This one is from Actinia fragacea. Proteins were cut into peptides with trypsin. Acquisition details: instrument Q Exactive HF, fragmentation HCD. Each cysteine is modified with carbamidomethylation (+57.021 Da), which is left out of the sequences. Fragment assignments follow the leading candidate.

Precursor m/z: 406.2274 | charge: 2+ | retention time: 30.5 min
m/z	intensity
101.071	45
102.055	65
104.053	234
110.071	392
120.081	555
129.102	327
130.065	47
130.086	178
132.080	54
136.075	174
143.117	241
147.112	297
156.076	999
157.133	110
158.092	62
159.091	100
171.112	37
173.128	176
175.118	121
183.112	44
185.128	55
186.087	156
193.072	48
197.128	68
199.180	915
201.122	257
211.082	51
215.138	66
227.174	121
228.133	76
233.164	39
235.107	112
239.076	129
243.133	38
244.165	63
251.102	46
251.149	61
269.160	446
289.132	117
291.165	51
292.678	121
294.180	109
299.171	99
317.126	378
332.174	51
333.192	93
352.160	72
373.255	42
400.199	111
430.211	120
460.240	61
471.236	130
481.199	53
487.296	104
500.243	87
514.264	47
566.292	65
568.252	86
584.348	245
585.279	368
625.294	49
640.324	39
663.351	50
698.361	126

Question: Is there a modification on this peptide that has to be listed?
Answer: No, nothing to report.

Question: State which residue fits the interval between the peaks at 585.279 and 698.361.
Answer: The interval measures 113.082 and matches leucine or isoleucine (L/I), residue mass 113.084.

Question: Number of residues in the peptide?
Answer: 7 residues in total.

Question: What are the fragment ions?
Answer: 156.076 y1, 269.160 y2, 400.199 y3, 471.236 y4, 585.279 y5, 698.361 y6, 227.174 b2, 251.149 y2-H2O, 568.252 y5-NH3, 199.180 a2, 299.171 internal INA, 317.126 internal NAM, 430.211 internal INAM, 104.053 immonium M, 110.071 immonium H

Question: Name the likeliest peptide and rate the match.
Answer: IINAMLH
Probability correct: 99%

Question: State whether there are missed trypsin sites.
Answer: It has none.

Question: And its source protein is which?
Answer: Cytochrome c oxidase subunit 5A, mitochondrial (LOC116286447, A0A6P8GZ86, Actinia tenebrosa), residues 75 to 81; the same sequence is also encoded elsewhere (other genes: 1).

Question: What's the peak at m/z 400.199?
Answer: Peak at m/z 400.199, assigned y3: the last 3 residues (MLH), charge 1+.